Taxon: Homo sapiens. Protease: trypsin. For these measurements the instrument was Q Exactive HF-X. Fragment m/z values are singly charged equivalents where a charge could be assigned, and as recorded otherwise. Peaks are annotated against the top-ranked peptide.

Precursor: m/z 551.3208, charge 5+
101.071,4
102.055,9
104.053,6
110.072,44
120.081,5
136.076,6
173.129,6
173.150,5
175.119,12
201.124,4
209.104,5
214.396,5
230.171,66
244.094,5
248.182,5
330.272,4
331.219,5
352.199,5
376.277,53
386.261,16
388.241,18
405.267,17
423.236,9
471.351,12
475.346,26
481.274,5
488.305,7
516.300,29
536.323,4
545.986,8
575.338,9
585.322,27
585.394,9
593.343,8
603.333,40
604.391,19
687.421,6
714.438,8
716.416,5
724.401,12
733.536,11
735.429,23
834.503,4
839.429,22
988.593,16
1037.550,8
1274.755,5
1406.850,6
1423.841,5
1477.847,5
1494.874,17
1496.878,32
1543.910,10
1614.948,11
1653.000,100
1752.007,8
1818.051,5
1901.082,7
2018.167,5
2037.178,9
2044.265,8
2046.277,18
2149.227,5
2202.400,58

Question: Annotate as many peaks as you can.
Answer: 376.277 is y1 +K[TMT6plex], 475.346 is y2 +V, 604.391 is y3 +E, 735.429 is y4 +M, 834.503 is y5 +V, 1406.850 is y8 +K[TMT6plex]NT, 1543.910 is y9 +H, 1614.948 is y10 +A, 1752.007 is y11 +H, 2037.178 is y14 +ATL, 331.219 is b1 +[TMT6plex]-T, 388.241 is b2 +G, 516.300 is b3 +Q, 603.333 is b4 +S, 716.416 is b5 +L, 1818.051 is b13, 2018.167 is b15 +TV, 585.322 is b4-H2O, 1901.082 is b14-H2O, 488.305 is a3, 575.338 is a4, 352.199 is internal TLH, 423.236 is internal ATLH, 101.071 is imm(Q), 102.055 is imm(E), 104.053 is imm(M), 110.072 is imm(H), 230.171 is intact tag

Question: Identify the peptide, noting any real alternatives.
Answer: {"[TMT6plex]-TGQSLATLHAHK[TMT6plex]NTVMEVK[TMT6plex]": "high, 99%"}

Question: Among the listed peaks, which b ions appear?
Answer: b1, b2, b3, b4, b5, b13 and b15.

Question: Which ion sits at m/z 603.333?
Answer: m/z 603.333 corresponds to b4, i.e. the first 4 residues (TGQS), charge 1+.

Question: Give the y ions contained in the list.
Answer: y1, y2, y3, y4, y5, y8, y9, y10, y11 and y14.

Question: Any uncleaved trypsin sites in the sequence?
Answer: Uncut after K12; total 1.